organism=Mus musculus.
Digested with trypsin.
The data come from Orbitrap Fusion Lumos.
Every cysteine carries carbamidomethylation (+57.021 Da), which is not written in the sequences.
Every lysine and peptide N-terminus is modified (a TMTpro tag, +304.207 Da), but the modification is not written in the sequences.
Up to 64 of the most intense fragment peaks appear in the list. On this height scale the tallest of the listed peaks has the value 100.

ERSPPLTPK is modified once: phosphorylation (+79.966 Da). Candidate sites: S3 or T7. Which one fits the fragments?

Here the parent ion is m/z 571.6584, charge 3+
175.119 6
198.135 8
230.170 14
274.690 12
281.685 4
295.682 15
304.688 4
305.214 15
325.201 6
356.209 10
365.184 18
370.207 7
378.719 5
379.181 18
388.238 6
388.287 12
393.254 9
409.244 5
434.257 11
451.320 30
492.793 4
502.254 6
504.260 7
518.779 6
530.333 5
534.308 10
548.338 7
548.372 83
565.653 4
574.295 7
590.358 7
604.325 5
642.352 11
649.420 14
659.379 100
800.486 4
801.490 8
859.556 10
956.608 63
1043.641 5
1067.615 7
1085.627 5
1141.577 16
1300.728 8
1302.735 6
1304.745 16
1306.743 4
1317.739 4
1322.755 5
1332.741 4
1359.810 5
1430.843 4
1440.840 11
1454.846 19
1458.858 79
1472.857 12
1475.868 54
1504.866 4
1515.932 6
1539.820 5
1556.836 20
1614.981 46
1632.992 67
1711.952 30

It is S3, and not T7, that fits b3²⁺ at 379.181, y3 at 649.420 and y6 at 956.608. Modified at S3: ERS[Phospho]PPLTPK.

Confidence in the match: 0.99
Identified fragments: 274.690 = y2²⁺ | 295.682 = b2²⁺ | 305.214 = whole tag | 378.719 = b4-H3PO4²⁺ | 379.181 = b3²⁺ | 409.244 = int(PPLT) | 434.257 = b1 | 451.320 = y1 | 534.308 = b7-H3PO4²⁺ | 548.372 = y2 | 565.653 = p-H2O³⁺ | 574.295 = b7-H2O²⁺ | 590.358 = b2 | 649.420 = y3 | 659.379 = b3-H3PO4 | 859.556 = y5 | 956.608 = y6 | 1067.615 = b7-H3PO4